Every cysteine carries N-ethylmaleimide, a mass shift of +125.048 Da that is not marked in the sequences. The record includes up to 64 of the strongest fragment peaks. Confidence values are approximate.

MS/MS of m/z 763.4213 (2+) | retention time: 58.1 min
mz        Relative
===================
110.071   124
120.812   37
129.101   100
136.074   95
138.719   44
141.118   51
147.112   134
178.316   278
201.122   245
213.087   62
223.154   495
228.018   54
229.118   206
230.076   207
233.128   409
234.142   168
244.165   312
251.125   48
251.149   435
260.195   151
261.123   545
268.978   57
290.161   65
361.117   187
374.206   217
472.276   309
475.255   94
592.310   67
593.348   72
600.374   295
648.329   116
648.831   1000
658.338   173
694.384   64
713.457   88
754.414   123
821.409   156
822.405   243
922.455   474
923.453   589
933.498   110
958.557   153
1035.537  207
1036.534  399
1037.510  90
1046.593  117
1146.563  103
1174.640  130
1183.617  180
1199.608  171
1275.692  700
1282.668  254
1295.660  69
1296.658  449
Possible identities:
1) HITGAITFVNEVPK [firm]
Chemical formula: C70H112N18O20 | Theoretical neutral mass: 1524.8300 Da | Intensity explained: 32% | Bond coverage: 9 of 13 | Measured neutral mass: 1524.828 Da | Order not shown by the fragments: H1-I2, G4-A5, F8-N10
What each peak is:
ion	m/z
y1	147.112
y2	244.165
y4	472.276
y8	933.498
y9	1046.593
y11	1174.640
y12	1275.692
b2	251.149
b6	593.348
b7	694.384
b11	1183.617
b11^2+	592.310
b12	1282.668
y1-H2O	129.101
a2	223.154
precursor-H2O^2+	754.414
imm. H	110.071

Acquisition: The study's record names Yarrowia lipolytica and Rhodotorula toruloides. Experimental condition: strain: IFO0880; material: cells; method: label-free data-dependent acquisition, Orbitrap Fusion Lumos. Cleavage enzyme: trypsin. Fragmentation: HCD.